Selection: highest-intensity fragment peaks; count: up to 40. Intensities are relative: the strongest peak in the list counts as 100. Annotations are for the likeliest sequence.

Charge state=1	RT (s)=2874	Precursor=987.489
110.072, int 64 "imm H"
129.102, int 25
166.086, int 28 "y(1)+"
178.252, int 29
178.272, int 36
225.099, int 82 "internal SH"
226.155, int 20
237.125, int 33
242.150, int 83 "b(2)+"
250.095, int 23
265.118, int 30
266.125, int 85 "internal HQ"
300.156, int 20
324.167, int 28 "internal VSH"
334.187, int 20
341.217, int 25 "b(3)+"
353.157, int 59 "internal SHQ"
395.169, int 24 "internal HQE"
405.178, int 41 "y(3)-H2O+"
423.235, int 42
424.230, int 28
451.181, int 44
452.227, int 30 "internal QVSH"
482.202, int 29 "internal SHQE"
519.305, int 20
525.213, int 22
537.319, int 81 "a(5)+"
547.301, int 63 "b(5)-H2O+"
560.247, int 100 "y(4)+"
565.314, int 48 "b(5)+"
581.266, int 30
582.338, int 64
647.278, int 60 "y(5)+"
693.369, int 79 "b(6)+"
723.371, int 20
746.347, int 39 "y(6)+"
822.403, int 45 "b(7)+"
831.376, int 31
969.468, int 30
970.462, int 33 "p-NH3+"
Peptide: IQVSHQEF, 99%
Chemical formula: C44H66N12O14; Explained intensity: 67%; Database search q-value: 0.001

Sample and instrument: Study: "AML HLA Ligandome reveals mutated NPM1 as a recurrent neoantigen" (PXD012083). Organism of origin: Homo sapiens. Recorded for this sample: clinical group: acute myeloid leukemia; extract: HLA-bound peptides (immunoprecipitation). Which protease was used? None; the peptides were measured undigested. Fragmentation by HCD.